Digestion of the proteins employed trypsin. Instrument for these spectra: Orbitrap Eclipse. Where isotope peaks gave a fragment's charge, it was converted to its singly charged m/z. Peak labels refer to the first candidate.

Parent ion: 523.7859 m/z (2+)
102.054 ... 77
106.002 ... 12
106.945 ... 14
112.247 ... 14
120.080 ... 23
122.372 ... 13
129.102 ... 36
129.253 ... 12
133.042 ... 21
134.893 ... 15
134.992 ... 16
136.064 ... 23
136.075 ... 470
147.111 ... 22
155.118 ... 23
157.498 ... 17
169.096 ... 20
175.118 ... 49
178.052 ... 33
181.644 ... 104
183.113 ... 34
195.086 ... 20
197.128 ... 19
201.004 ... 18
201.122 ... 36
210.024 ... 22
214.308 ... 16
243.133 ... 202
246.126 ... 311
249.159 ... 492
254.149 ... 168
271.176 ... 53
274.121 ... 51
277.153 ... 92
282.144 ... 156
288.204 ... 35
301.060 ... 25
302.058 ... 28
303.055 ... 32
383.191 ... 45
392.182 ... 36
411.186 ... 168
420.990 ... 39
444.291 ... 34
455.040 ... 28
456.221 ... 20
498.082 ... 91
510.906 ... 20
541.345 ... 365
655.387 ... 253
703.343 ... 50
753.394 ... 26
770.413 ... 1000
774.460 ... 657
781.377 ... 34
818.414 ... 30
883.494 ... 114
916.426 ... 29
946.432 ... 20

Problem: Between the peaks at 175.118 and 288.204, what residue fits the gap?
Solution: With a residue mass of 113.084, leucine or isoleucine (L/I) matches the gap of 113.086.

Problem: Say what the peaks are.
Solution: y1 +R 175.12 | y2 +L 288.20 | y3 +K[Formyl] 444.29 | y4 +P 541.35 | y4++ 271.18 | y5 +N 655.39 | y6 +D 770.41 | y7 +I 883.49 | b2 +YI 277.15 | b3 +D 392.18 | y6-NH3 753.39 | a2 249.16 | internal-PK[Formyl] 254.15 | Imm-Y 136.08

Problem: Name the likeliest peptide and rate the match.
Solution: {"YIDNPK[Formyl]LR": "fairly confident, 90%"}

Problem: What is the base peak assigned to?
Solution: The ion y6 gives the peak at m/z 770.413; it corresponds to the last 6 residues (DNPKLR), charge 1+.

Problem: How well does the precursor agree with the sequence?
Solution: The expected m/z is 523.7851, making the error +1.5 ppm.